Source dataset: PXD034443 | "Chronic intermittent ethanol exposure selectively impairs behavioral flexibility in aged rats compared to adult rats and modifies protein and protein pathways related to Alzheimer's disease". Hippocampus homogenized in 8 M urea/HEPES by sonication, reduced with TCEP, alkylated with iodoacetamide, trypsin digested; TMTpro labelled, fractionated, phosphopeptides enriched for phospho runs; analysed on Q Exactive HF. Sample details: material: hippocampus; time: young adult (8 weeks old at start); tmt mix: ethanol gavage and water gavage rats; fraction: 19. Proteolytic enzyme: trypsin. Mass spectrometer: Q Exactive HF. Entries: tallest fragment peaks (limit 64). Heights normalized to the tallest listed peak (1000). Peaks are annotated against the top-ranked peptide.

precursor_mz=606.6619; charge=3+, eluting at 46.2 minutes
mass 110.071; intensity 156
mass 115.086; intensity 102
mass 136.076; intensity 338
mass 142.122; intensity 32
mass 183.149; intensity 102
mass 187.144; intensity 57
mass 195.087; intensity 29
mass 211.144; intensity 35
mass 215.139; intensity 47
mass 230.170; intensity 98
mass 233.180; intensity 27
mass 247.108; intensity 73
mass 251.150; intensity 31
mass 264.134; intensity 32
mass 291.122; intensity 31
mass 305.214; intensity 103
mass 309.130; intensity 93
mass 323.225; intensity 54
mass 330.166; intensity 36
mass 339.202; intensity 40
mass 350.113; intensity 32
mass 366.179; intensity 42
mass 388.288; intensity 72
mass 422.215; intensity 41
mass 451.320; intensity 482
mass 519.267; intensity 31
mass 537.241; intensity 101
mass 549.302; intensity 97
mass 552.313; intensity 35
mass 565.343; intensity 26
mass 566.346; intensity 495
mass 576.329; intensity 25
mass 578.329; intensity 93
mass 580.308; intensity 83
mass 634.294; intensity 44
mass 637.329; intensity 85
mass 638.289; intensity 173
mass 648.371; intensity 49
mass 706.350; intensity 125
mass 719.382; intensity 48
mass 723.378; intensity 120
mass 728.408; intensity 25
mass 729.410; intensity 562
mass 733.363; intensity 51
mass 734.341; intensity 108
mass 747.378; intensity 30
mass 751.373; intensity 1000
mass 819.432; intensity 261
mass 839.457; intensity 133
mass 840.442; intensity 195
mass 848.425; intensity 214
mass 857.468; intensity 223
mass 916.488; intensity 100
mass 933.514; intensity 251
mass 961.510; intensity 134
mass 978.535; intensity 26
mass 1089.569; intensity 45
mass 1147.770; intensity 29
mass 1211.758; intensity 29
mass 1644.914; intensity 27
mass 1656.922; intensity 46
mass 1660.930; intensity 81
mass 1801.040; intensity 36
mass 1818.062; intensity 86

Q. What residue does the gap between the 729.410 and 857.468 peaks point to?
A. Gap: 128.058 | Match: glutamine (Q) | Residue mass: 128.059

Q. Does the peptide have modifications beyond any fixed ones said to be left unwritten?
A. Yep: a TMTpro tag on K13.

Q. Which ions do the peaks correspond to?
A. 451.320 (y1), 566.346 (y2), 729.410 (y3), 857.468 (y4), 215.139 (b2), 330.166 (b3), 580.308 (b5), 637.329 (b6), 751.373 (b7), 848.425 (b8), 961.510 (b9), 1089.569 (b10), 839.457 (y4-18), 840.442 (y4-17), 733.363 (b7-18), 734.341 (b7-17), 187.144 (a2), 552.313 (a5), 723.378 (a7), 933.514 (a9), 183.149 (internal-PL-28), 195.087 (internal-HG), 211.144 (internal-PL), 251.150 (internal-IH), 309.130 (internal-HGN), 339.202 (internal-PLQ), 366.179 (internal-DIH), 422.215 (internal-IHGN), 110.071 (immonium H), 136.076 (immonium Y), 305.214 (whole tag)

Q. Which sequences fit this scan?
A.
1. LTDIHGNPLQYDK[TMTpro], high, 99%

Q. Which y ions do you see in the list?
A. y1, y2, y3 and y4.

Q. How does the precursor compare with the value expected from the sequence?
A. The m/z calculates to 606.6621, so the error is -0.3 ppm.

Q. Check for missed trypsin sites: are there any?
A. None present.

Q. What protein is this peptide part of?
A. 3'(2'),5'-bisphosphate nucleotidase 1 (Bpnt1, Q9Z1N4), residues 262 to 274.